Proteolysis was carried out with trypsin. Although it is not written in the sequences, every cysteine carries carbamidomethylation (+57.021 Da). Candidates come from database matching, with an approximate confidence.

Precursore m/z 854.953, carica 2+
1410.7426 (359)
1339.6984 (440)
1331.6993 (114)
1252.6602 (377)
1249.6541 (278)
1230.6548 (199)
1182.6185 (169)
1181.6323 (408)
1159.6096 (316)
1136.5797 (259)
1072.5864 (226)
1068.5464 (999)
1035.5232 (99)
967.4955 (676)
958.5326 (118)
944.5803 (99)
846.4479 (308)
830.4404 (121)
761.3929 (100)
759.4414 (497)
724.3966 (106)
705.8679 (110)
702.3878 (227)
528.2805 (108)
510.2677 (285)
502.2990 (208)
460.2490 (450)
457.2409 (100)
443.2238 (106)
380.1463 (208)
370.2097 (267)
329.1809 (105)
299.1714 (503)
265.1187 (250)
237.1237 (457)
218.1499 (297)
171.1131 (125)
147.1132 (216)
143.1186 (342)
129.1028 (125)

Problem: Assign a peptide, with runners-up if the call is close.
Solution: {"GLQASALTHQEINQAK": "99%"}

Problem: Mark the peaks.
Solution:
129.1028,y1-H2O
143.1186,a2
147.1132,y1
171.1131,b2
218.1499,y2
299.1714,b3
329.1809,y3-NH3
370.2097,b4
443.2238,y4-NH3
457.2409,b5
460.2490,y4
510.2677,b6-H2O
528.2805,b6
702.3878,y6
705.8679,y13 2+
724.3966,b8-H2O
761.3929,y14-NH3 2+
830.4404,y7
846.4479,precursor-NH3 2+
967.4955,y8
1068.5464,y9
1136.5797,b11
1181.6323,y10
1249.6541,b12
1252.6602,y11
1339.6984,y12
1410.7426,y13
Another precursor seems to contribute: TYDTASNAQGSLNLQK, 2+, precursor 855.92. Ions: b2 265.1187, b3 380.1463, y4 502.2990, y7 759.4414, y9 958.5326, y11 1159.6096, y13 1331.6993